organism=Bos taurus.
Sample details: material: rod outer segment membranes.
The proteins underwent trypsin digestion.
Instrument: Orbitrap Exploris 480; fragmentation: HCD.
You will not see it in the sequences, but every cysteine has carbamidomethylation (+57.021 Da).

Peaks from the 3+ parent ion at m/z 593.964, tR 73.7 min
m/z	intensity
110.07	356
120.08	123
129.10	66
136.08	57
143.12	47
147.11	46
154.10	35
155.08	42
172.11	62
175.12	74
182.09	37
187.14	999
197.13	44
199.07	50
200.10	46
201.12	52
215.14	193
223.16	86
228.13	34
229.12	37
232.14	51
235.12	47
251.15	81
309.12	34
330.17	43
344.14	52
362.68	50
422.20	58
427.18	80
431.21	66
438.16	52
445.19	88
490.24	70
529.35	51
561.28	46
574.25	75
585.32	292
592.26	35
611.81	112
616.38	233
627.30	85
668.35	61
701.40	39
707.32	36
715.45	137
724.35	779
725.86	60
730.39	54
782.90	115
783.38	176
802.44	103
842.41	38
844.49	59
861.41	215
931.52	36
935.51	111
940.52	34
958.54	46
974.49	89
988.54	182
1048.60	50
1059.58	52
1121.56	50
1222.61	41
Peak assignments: 175.12 y1 | 490.24 y5 | 627.30 y6 | 724.35 y7 | 362.68 y7 2+ | 861.41 y8 | 431.21 y8 2+ | 974.49 y9 | 1121.56 y10 | 561.28 y10 2+ | 1222.61 y11 | 611.81 y11 2+ | 668.35 y12 2+ | 725.86 y13 2+ | 783.38 y14 2+ | 215.14 b2 | 330.17 b3 | 445.19 b4 | 707.32 y7-NH3 | 422.20 y8-H2O 2+ | 197.13 b2-H2O | 427.18 b4-H2O | 187.14 a2 | 201.12 int(LD-CO) | 223.16 int(LH-CO) | 229.12 int(LD) | 235.12 int(HP) | 251.15 int(LH) | 344.14 int(LDD) | 110.07 imm(H) | 120.08 imm(F)
Matches:
1. TLDDITFLHPHGGNSR [99%]
Matched intensity: 64%
Bond coverage: 11 of 15
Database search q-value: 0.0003
Measured neutral mass: 1778.870 Da
Cleavage: one end was not made by the enzyme
Stretches of unproven order: T1-L2, G12-S15